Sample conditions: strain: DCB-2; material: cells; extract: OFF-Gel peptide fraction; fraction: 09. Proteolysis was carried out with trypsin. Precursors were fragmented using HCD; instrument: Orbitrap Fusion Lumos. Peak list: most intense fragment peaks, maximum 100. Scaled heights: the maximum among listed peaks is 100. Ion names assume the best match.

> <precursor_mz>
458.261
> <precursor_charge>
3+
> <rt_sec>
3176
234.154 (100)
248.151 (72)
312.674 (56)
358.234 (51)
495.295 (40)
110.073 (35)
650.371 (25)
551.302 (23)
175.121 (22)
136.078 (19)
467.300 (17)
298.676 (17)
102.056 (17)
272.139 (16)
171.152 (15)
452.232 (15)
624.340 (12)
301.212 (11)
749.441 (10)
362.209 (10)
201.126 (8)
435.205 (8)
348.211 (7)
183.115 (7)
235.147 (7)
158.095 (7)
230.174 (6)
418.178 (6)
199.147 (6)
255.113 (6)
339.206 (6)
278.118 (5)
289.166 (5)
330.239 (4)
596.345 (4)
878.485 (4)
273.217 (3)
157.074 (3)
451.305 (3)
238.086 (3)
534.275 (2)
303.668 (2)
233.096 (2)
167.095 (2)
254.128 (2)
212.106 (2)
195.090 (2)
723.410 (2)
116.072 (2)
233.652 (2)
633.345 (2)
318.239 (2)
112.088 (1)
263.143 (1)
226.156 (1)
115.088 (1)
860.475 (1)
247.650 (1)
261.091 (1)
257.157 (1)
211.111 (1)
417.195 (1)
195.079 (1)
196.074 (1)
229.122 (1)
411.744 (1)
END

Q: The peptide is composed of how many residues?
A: Its length is 10 residues.

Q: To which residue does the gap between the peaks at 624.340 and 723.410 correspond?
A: The peaks are 99.070 apart, matching valine (V) with residue mass 99.068.

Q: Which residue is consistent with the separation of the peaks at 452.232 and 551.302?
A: The residue mass of valine (V) is 99.068, which matches the gap of 99.070.

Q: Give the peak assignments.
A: 175.121: y1 +R, 289.166: y2 +N, 452.232: y3 +Y, 551.302: y4 +V, 650.371: y5 +V, 749.441: y6 +V, 878.485: y7 +E, 301.212: b1 +[TMT6plex]-A, 358.234: b2 +G, 495.295: b3 +H, 248.151: b3 2+, 624.340: b4 +E, 312.674: b4 2+, 723.410: b5 +V, 362.209: b5 2+, 411.744: b6 2+ +V, 158.095: y1-NH3, 272.139: y2-NH3, 435.205: y3-NH3, 534.275: y4-NH3, 633.345: y5-NH3, 860.475: y7-H2O, 303.668: b4-H2O 2+, 273.217: a1, 330.239: a2, 467.300: a3, 596.345: a4, 167.095: internal GH-CO, 171.152: internal VV-CO, 195.090: internal GH, 199.147: internal VV, 201.126: internal EV-CO, 211.111: internal EV-H2O, 229.122: internal EV, 235.147: internal VY-CO, 263.143: internal VY, 278.118: internal YN, 102.056: imm. E, 110.073: imm. H, 112.088: imm. R-NH3, 136.078: imm. Y, 230.174: tag ion

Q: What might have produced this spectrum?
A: [TMT6plex]-AGHEVVVYNR, probability 99%

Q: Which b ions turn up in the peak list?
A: b1, b2, b3, b4, b5 and b6.